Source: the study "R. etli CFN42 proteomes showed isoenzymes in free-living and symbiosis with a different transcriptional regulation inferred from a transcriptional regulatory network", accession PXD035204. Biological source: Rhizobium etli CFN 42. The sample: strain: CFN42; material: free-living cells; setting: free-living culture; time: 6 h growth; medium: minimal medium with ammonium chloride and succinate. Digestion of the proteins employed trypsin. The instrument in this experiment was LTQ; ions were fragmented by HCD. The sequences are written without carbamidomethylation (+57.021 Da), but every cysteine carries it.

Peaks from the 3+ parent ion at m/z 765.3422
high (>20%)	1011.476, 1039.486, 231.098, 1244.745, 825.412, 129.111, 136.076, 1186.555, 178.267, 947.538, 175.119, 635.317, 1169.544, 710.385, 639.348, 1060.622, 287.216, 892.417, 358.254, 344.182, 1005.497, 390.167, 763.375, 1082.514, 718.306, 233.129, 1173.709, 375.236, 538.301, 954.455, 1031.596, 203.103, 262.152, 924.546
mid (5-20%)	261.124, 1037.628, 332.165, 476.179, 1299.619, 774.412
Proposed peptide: EN[+0.9840]GGYITPYESAGEDATYISR
Estimated probability: 0.90
Modifications: deamidation on N2
Precursor error: +1.1 ppm
Matched intensity: 38%
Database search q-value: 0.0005
Observed mass: 2293.005 Da
Labelled peaks: immonium Y (136.076), y1 (175.119), y2 (262.152), y3 (375.236), int(PYE) (390.167), y4 (538.301), y5 (639.348), y6 (710.385), b7-18 (718.306), y7 (825.412), y8 (954.455), y9 (1011.476), y10 (1082.514), y11 (1169.544)